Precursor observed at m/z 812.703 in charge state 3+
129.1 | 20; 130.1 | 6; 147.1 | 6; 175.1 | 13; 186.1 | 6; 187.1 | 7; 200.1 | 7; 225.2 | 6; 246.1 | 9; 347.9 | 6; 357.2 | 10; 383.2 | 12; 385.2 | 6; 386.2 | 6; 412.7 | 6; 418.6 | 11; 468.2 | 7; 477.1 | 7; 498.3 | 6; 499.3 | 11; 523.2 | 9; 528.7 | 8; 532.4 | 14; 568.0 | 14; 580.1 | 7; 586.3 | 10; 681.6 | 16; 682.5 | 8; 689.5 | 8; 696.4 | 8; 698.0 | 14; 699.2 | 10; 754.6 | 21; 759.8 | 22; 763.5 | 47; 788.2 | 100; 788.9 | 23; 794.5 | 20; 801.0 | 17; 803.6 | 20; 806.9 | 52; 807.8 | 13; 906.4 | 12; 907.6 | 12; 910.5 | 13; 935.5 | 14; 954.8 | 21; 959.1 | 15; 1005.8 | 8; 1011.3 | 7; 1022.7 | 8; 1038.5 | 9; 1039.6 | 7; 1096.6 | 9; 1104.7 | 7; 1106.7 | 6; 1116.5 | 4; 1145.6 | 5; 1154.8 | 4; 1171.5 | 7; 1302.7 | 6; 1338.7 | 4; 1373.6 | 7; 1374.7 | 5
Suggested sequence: HSGGHFAAAVQAMDCETHSPQVR (near certain, 99%)
Modifications: none; Molecular formula: C101H154N34O33S2; Bond coverage: 13 of 22; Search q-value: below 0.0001; Source protein: Dual specificity tyrosine-phosphorylation-regulated kinase 1A (Dyrk1a, Q61214); Residues: 537-559; Organism: Mus musculus; Precursor neutral mass: 2435.087 Da; Residues whose order the peaks leave open: H1-S2, G3-F6, D14-E16, T17-H18, P20-V22
Fragment assignments: 801.0 is y14 2+; 568.0 is b12 2+; 532.4 is b11 2+; 935.5 is b10; 175.1 is y1; 907.6 is y17 2+; 383.2 is b8 2+; 499.3 is y4; 418.6 is b9 2+; 586.3 is y5; 523.2 is b11-H2O 2+; 1038.5 is y9-H2O; 1373.6 is y12; 1039.6 is y9-H2O M+1; 1171.5 is y10; 347.9 is b7 2+; 412.7 is y7 2+; 1302.7 is y11; 1106.7 is y21 2+; 225.2 is b2; 385.2 is y3-NH3; 1374.7 is y12 M+1; 1116.5 is b12-H2O

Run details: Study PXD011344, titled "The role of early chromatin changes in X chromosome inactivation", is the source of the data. Sampled organism(s): Mus musculus. The sample: strain: TX1072 female embryonic stem cell line or derived clone; material: embryonic stem cell nuclear extract; extract: anti-FLAG immunoprecipitation, on-bead digest. Digestion protease: trypsin. MS instrument: Orbitrap Fusion | fragmentation: HCD. Fragments were measured at unit resolution, so match them within 0.5 m/z.